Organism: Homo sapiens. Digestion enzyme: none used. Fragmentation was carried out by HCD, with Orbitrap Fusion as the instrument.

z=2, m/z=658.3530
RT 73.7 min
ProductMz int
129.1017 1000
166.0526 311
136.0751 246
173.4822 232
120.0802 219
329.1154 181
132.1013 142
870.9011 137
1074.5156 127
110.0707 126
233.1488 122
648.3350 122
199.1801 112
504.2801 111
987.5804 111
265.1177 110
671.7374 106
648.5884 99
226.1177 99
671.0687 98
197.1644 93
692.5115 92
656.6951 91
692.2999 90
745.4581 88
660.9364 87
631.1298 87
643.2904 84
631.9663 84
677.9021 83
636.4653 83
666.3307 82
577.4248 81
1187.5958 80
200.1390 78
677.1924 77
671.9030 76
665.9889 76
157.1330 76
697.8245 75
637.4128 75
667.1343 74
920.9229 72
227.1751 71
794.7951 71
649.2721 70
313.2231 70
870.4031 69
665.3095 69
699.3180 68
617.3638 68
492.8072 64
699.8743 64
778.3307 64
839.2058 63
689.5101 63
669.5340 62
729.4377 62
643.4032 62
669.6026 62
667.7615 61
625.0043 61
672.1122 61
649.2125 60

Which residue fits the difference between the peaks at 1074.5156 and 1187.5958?
Observed 113.0802, residue mass 113.0841, matched to leucine or isoleucine (L/I).

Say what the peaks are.
166.05: y1 +M(ox)
329.12: y2 +Y
1074.52: y8
1187.60: y9 +L
504.28: b4
745.46: b6 +KL
987.58: b8 +LE
265.12: y2-CH4SO
120.08: imm(F)
136.08: imm(Y)

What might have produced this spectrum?
KLFDKLLEYM(ox) (confidence 0.99)

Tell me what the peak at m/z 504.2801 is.
The ion observed at m/z 504.2801 is b4. It represents the first 4 residues (KLFD), charge 1+.

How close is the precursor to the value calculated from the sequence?
Theoretical m/z = 658.3520, thus error = +1.6 ppm.